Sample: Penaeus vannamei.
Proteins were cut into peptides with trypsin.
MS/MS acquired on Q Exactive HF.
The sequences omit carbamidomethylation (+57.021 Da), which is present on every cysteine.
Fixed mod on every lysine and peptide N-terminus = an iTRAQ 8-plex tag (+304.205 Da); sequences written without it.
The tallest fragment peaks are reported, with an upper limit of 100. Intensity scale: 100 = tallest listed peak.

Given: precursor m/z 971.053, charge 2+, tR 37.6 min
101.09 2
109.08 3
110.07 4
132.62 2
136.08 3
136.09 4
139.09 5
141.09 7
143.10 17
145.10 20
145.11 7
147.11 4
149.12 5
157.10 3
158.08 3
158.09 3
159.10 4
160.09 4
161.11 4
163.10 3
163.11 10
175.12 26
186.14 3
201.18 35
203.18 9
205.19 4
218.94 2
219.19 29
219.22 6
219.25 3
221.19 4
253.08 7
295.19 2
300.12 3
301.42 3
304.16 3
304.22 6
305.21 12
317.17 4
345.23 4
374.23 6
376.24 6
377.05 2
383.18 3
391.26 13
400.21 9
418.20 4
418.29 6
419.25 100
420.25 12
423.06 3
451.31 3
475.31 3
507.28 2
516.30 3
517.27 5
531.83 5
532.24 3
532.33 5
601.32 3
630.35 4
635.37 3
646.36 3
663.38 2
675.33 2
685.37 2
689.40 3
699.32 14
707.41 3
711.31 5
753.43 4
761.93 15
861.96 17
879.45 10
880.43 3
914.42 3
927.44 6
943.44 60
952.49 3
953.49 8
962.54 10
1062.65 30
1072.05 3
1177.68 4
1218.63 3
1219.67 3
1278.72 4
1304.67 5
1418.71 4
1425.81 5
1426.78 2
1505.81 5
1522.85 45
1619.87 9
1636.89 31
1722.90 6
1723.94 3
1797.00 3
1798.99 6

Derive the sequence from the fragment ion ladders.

The precursor m/z of 971.053 at charge 2+ translates to a neutral mass of 1940.091 Da.

Reading the y ions from the C-terminus, with water plus a proton (19.018) as the start:
y1 175.12: +156.10 = R
y2 304.16: +129.04 = E
y3 418.20: +114.04 = N
y4 517.27: +99.07 = V
y5 630.35: +113.08 = L/I
y6 1062.65: +432.30 = K(+304.21)
y7 1177.68: +115.03 = D
y8 1278.72: +101.04 = T
y10 1522.85: +244.13 = possibly F + P, or L/I + M
What remains between the final y ion and the whole peptide (MH+)? 418.25 = N with the terminal +304.21

b series | from N-terminus | start H+ (1.007):
b1 419.25: +418.24 = N with the terminal +304.21
b2 516.30: +97.05 = P
b3 663.38: +147.08 = F
b5 879.45: +216.07 = possibly D + T, or E + S

The matching sequence is NPFTDKLVNER, which has a calculated mass of 1940.094 Da. The mass differences alone cannot distinguish L from I.

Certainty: very high, 99%
Explained peaks:
y1 175.12
y2 304.16
y3 418.20
y4 517.27
y5 630.35
y6 1062.65
y6^2 531.83
y7 1177.68
y8 1278.72
y9 1425.81
y10 1522.85
y10^2 761.93
b1 419.25
b2 516.30
b3 663.38
b5 879.45
y1-17 158.09
y10-17 1505.81
y10-17^2 753.43
b3-17 646.36
a1 391.26
a3 635.37
precursor-17^2 962.54
intact tag 305.21
y6^2+i 532.33